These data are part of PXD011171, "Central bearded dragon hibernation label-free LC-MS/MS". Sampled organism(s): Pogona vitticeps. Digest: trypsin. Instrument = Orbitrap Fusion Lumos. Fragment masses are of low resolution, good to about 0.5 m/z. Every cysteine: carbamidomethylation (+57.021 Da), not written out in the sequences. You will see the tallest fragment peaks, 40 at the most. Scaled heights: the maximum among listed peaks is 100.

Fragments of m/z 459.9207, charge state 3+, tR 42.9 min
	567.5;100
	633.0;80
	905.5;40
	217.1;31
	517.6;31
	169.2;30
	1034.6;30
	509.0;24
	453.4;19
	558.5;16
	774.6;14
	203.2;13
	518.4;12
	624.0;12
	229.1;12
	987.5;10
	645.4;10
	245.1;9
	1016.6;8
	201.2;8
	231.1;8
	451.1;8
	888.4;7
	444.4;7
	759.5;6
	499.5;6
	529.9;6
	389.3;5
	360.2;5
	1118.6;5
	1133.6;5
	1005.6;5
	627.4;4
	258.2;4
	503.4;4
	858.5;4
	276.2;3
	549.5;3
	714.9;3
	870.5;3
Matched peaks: 217.1 is a2, 245.1 is b2, 258.2 is y2-H2O, 276.2 is y2, 389.3 is y3, 444.4 is y7-H2O++, 453.4 is y7++, 499.5 is y4-H2O, 509.0 is y8-H2O++, 517.6 is y8++, 558.5 is y9-H2O++, 567.5 is y9++, 624.0 is y10-H2O++, 627.4 is y5-H2O, 633.0 is y10++, 645.4 is y5, 774.6 is y6, 888.4 is y7-NH3, 905.5 is y7, 1016.6 is y8-H2O, 1034.6 is y8, 1133.6 is y9
Peptide: LMVEMEKKLEK
ID confidence: confident
Could also be: -
Mass error: -0.3 ppm; Intensity explained: 76%; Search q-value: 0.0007; Protein: Creatine kinase M-type (CKM, A0A6J0T6F6); Protein positions: 359-369; Order not fixed by the main ion series: E10-K11